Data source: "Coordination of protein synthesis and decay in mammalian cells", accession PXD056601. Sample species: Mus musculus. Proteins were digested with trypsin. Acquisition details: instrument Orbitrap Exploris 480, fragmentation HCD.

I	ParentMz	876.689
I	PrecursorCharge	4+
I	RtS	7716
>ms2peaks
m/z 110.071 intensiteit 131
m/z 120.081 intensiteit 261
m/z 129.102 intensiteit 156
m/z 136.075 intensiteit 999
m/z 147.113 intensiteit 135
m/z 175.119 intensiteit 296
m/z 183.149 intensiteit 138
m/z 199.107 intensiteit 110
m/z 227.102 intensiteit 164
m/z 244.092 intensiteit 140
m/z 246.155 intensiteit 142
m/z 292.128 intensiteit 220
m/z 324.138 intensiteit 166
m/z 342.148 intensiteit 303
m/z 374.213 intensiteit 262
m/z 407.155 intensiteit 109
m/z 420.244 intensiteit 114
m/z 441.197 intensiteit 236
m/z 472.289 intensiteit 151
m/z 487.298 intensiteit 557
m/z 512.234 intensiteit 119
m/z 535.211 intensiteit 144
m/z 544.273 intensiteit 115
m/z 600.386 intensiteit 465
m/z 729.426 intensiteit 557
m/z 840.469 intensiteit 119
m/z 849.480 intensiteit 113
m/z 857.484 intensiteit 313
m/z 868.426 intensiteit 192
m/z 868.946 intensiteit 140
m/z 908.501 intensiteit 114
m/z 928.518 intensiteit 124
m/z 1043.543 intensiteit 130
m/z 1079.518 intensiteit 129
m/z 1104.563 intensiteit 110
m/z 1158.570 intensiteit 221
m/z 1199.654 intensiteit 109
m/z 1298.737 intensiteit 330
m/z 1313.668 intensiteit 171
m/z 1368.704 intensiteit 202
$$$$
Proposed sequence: AGYQDMPEYENFKHLLQAPLDDAQEILQAR
P(correct): 0.90
Mods: none
Formula: C155H235N41O50S
Calculated mass: 3502.6827 Da
Matched intensity: 69%
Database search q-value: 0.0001
Source protein: Protein transport protein Sec23B (Sec23b, Q9D662)
Location: 672-701
Neutral mass: 3502.727 Da
Order taken from the database: A1-Y3, Q4-D5, M6-A18, P19-L20
Annotation: 110.071 is immonium H, 120.081 is immonium F, 136.075 is immonium Y, 175.119 is y1, 199.107 is internal-PE-28, 227.102 is internal-PE, 244.092 is internal-QD, 246.155 is y2, 292.128 is b3, 374.213 is y3, 407.155 is internal-YQD, 420.244 is y7-18^2, 441.197 is internal-PLDD, 487.298 is y4, 512.234 is internal-PLDDA, 535.211 is b5, 600.386 is y5, 729.426 is y6, 857.484 is y7, 928.518 is y8, 1043.543 is y9, 1158.570 is y10, 1368.704 is y12